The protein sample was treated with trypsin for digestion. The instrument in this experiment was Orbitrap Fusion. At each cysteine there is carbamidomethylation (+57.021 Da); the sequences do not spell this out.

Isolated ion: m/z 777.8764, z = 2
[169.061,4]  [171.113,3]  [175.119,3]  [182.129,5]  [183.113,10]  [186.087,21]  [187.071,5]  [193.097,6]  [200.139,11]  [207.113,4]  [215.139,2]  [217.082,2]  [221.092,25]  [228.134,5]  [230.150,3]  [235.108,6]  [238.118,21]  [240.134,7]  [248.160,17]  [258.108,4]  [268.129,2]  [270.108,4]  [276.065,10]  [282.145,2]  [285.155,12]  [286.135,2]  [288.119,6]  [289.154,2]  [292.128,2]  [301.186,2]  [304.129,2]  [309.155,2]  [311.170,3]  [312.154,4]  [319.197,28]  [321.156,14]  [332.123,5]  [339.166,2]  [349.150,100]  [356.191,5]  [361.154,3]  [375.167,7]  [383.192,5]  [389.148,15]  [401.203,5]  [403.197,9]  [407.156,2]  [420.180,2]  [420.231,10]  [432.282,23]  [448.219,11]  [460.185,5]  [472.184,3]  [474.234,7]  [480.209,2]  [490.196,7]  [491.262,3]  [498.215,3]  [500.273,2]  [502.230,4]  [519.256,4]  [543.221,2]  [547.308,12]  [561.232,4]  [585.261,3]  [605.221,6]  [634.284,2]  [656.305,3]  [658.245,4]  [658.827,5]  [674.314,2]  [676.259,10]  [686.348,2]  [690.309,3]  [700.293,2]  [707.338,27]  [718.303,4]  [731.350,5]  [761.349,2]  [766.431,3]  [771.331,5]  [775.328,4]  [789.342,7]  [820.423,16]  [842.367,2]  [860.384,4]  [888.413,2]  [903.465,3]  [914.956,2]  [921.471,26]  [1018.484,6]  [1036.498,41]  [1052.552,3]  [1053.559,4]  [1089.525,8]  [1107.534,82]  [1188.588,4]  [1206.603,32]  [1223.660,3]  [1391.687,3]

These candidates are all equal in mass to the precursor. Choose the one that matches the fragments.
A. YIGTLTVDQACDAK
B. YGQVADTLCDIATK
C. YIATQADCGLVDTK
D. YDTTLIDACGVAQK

Candidate B.

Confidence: 99%
Interpreted peaks: 171.11 is int VA; 186.09 is int GQ; 187.07 is int AD; 193.10 is a2; 200.14 is int QV-CO; 215.14 is int TL; 217.08 is int DT; 221.09 is b2; 228.13 is int QV; 230.15 is y2-H2O; 248.16 is y2; 270.11 is int ADT-H2O; 276.07 is int CD; 285.16 is int GQV; 288.12 is int ADT; 301.19 is y3-H2O; 319.20 is y3; 321.16 is a3; 332.12 is b3-NH3; 349.15 is b3; 356.19 is int GQVA; 375.17 is int TLC; 389.15 is int LCD; 401.20 is int ADTL; 432.28 is y4; 448.22 is b4; 460.19 is int CDIA; 490.20 is int DTLC; 491.26 is a5; 502.23 is b5-NH3; 519.26 is b5; 547.31 is y5; 634.28 is b6; 658.83 is y12-H2O++; 690.31 is y6-NH3; 707.34 is y6; 718.30 is b7-NH3; 820.42 is y7; 903.47 is y8-H2O; 921.47 is y8; 1018.48 is y9-H2O; 1036.50 is y9; 1089.53 is y10-H2O; 1107.53 is y10; 1188.59 is y11-H2O; 1206.60 is y11; 1391.69 is y13